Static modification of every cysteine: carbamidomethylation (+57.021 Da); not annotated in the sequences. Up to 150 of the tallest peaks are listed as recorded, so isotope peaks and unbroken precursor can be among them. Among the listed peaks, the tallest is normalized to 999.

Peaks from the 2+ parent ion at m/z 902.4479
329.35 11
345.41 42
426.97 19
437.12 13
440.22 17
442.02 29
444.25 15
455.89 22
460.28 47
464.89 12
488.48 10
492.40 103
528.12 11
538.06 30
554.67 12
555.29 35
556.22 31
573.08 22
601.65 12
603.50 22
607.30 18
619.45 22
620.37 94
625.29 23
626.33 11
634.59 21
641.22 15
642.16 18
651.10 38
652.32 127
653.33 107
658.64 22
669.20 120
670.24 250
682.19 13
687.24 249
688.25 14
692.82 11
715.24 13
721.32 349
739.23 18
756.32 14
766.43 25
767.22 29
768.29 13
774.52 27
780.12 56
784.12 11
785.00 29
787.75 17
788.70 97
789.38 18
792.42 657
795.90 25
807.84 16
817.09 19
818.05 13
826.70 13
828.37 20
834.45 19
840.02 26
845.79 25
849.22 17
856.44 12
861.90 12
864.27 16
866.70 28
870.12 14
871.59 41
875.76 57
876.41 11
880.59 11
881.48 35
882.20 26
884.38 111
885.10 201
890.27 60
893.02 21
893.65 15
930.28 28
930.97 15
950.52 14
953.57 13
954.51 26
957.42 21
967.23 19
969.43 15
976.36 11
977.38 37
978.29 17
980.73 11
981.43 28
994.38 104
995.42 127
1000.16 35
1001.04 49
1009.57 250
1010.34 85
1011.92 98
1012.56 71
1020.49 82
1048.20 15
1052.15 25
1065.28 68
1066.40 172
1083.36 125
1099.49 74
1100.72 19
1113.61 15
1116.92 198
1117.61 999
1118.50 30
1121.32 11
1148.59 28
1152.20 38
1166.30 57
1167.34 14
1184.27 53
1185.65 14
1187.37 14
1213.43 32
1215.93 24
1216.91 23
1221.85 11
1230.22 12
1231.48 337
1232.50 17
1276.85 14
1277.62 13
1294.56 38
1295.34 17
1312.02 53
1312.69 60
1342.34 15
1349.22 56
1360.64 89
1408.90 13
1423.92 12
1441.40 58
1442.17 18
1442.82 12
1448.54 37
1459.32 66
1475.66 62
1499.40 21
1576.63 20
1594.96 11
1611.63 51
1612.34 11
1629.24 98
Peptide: LNTDENPDIATQFGIR (near certain)
Monoisotopic mass: 1802.8799 Da | Bonds covered: 10 of 15 | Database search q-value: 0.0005 | Protein: Thioredoxin M1, chloroplastic (Os02g0639900, Q6H7E4) | Taxon: Oryza sativa | Stretches of unproven order: L1-N2, D8-I9, F13-R16
Matched peaks: {"492.40": "y4+", "555.29": "b5-H2O+", "573.08": "b5+", "620.37": "y5+", "669.20": "b6-H2O+", "670.24": "b6-NH3+", "687.24": "b6+", "688.25": "b6+ isotope", "721.32": "y6+", "766.43": "b7-H2O+", "767.22": "b7-NH3+", "768.29": "b7-NH3+ isotope", "788.70": "y14++", "792.42": "y7+", "994.38": "b9-H2O+", "995.42": "b9-NH3+", "1012.56": "b9+", "1020.49": "y9+", "1066.40": "b10-NH3+", "1083.36": "b10+", "1099.49": "y10-H2O+", "1117.61": "y10+", "1118.50": "y10+ isotope", "1231.48": "y11+", "1232.50": "y11+ isotope", "1294.56": "b12-H2O+", "1312.69": "b12+", "1360.64": "y12+", "1475.66": "y13+", "1576.63": "y14+", "1611.63": "b15-H2O+"}

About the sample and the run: Derived from Oryza sativa. Experimental condition: material: undifferentiated cultured cells; extract: tryptic digest; fraction: SCX fraction 1. The sample was digested using trypsin. Tandem mass spectra were obtained on LTQ Orbitrap. The fragment scans are low resolution (about ±0.5 m/z).